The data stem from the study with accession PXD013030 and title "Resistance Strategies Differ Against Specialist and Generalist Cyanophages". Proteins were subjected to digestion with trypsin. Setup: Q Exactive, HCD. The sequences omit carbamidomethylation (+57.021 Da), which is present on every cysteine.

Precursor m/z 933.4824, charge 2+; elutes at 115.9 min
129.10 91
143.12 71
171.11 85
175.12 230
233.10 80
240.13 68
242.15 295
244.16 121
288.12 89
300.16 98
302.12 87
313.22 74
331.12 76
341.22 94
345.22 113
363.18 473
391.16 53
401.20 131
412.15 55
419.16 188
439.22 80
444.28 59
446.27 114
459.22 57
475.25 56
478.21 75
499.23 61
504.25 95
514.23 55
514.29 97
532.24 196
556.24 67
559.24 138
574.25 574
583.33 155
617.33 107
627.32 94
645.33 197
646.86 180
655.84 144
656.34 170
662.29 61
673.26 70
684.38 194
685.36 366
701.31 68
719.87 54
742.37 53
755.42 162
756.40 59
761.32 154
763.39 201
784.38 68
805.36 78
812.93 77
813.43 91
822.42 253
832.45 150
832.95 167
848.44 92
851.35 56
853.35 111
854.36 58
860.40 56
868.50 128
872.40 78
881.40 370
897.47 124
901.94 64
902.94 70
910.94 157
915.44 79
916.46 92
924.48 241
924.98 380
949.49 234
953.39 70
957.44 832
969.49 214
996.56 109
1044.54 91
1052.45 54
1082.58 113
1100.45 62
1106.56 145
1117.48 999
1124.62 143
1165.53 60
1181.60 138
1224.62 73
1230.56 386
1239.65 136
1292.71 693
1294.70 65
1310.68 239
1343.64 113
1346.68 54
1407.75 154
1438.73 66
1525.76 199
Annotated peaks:
| m/z | ion |
|---|---|
| 175.12 | y1 |
| 345.22 | y3 |
| 685.36 | y6 |
| 822.42 | y7 |
| 969.49 | y8 |
| 1082.58 | y9 |
| 1292.71 | y11 |
| 646.86 | y11++ |
| 1407.75 | y12 |
| 832.45 | y14++ |
| 331.12 | b3 |
| 459.22 | b4 |
| 574.25 | b5 |
| 784.38 | b7 |
| 897.47 | b8 |
| 1044.54 | b9 |
| 1181.60 | b10 |
| 556.24 | b5-H2O |
| 300.16 | internal-EVA |
| 478.21 | internal-HPNE |
| 832.95 | y14++ isotope |
Proposed sequence: SDQKDPLLFHPNEVAR
How sure: 99%
Error: +3.8 ppm; Intensity explained: 26%; Order taken from the database: S1-D2, P6-L7, P11-E13, V14-A15
Probably co-isolated: GLAVSQADQQLATHTAVR [z=2] - b2 171.11, b3 242.15, b4 341.22, y4 446.27, y5 583.33, b8 742.37, y7 755.42, y8 868.50, y9 996.56, y10 1124.62, y11 1239.65, y12 1310.68, y14 1525.76